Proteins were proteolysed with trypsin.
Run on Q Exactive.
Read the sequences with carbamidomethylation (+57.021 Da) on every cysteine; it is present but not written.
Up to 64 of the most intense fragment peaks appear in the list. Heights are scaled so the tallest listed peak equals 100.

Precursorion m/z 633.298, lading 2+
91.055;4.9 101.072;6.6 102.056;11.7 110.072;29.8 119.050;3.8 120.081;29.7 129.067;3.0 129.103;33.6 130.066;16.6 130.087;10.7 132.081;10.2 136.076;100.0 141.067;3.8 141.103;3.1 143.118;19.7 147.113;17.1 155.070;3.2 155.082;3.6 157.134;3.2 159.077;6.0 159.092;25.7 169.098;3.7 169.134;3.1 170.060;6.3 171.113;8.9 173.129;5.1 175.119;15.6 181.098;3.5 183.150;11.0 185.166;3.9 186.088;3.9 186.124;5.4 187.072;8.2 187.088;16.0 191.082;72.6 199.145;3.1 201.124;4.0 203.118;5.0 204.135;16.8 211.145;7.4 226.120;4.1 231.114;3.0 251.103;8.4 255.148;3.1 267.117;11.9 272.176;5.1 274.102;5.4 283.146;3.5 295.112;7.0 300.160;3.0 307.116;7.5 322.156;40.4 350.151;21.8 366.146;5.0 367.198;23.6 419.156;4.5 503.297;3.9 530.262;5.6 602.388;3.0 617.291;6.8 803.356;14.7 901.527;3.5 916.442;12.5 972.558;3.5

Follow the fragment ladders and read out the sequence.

Precursor m/z 633.298 at 2+ works out to 1264.581 Da neutral mass.

For the y series, read from the C-terminus and start from water plus a proton (19.018):
y1 147.113: +128.095 = K
y2 204.135: +57.022 = G
y3 367.198: +163.063 = Y
y4 530.262: +163.064 = Y
y5 617.291: +87.029 = S
y 803.356: +186.065 = a gap that fits W, or A + D, or E + G (order open)
y 916.442: +113.086 = L/I
Between the last y ion and the whole peptide (MH+): 349.15 = a gap that fits W + Y (order open)

The steps fix (349.15 Da)L(186.065 Da)SYYGK, where a mass stands for residues that they leave open. Read L as L or I.

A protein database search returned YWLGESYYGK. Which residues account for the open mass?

349.15: YW, 349.143 by calculation
186.065: GE, 186.064 by calculation
Calculated mass 1264.576 Da; observed 1264.581 Da.

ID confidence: 99%
Peak identities: [(147.113, "y(1)"), (204.135, "y(2)"), (367.198, "y(3)"), (530.262, "y(4)"), (617.291, "y(5)"), (803.356, "y(7)"), (916.442, "y(8)"), (350.151, "b(2)"), (129.103, "y(1)-H2O"), (130.087, "y(1)-NH3"), (186.124, "y(2)-H2O"), (322.156, "a(2)"), (274.102, "int(GES)"), (102.056, "immonium E"), (136.076, "immonium Y"), (159.092, "immonium W")]